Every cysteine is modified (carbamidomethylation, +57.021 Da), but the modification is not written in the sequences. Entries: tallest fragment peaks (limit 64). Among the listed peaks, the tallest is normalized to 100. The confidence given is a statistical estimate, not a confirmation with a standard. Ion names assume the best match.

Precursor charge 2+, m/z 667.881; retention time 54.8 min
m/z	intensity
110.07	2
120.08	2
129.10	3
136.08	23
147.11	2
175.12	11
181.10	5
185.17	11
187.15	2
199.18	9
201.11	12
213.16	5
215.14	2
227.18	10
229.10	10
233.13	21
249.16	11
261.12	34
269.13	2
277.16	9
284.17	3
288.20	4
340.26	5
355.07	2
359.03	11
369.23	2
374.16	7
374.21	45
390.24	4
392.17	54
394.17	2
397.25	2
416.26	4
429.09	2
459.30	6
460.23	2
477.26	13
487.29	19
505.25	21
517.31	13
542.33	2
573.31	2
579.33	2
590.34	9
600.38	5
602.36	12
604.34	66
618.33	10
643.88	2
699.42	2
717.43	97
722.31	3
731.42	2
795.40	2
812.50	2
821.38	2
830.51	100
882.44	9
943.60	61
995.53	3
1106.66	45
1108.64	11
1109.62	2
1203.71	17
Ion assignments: [(175.12, "y1"), (288.20, "y2"), (416.26, "y3"), (517.31, "y4"), (604.34, "y5"), (717.43, "y6"), (830.51, "y7"), (943.60, "y8"), (1106.66, "y9"), (1203.71, "y10"), (602.36, "y10^2+"), (229.10, "b2"), (392.17, "b3"), (505.25, "b4"), (618.33, "b5"), (731.42, "b6"), (699.42, "y6-18"), (812.50, "y7-18"), (374.16, "b3-18"), (201.11, "a2"), (477.26, "a4"), (590.34, "a5"), (199.18, "internal LL-28"), (227.18, "internal LL"), (233.13, "internal PY-28"), (249.16, "internal YL-28"), (261.12, "internal PY"), (277.16, "internal YL"), (340.26, "internal LLI"), (374.21, "internal PYL"), (390.24, "internal YLL"), (487.29, "internal PYLL"), (600.38, "internal PYLLI"), (136.08, "Y immonium")]
Peptide call: MPYLLISTQIR, 99%
Mods: none | Molecular formula: C61H103N15O16S | Calculated monoisotopic mass: 1333.7428 Da | Backbone bonds with an ion: 10 of 10 | Source protein: GTP cyclohydrolase 1 feedback regulatory protein (GCHFR, P30047) | Residues: 1-11 | Precursor neutral mass: 1333.747 Da

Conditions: Source organism: Homo sapiens. enzyme=trypsin. Fragmentation = HCD.